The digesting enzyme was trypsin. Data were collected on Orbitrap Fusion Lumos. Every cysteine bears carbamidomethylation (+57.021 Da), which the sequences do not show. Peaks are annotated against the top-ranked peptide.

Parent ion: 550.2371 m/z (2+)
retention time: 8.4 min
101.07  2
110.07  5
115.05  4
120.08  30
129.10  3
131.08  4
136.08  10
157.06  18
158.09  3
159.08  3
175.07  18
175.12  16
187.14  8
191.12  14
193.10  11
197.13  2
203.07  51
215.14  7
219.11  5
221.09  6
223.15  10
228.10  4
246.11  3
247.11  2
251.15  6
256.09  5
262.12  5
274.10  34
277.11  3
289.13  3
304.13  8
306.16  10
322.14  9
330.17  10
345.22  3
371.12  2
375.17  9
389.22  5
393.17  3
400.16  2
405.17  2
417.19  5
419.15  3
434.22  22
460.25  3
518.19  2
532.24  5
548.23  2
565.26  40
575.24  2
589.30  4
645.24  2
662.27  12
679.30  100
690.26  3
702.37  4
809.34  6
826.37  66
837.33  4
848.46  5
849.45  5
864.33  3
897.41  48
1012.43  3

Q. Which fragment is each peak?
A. 101.07: Q immonium, 120.08: F immonium, 158.09: y1-NH3, 175.07: a2, 175.12: y1, 191.12: internal AF-CO, 203.07: b2, 219.11: internal AF, 246.11: a3, 256.09: b3-H2O, 262.12: internal FN, 274.10: b3, 289.13: y2-NH3, 306.16: y2, 405.17: y6-NH3²⁺, 417.19: y3-NH3, 434.22: y3, 518.19: b5-NH3, 548.23: y4-NH3, 565.26: y4, 662.27: y5-NH3, 679.30: y5, 809.34: y6-NH3, 826.37: y6, 897.41: y7, 1012.43: y8

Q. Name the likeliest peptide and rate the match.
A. SDAFNMQMR
Posterior probability: 99%

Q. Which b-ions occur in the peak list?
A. b2 and b3.

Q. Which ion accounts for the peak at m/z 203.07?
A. Assignment for m/z 203.07: b2, i.e. the first 2 residues (SD), charge 1+.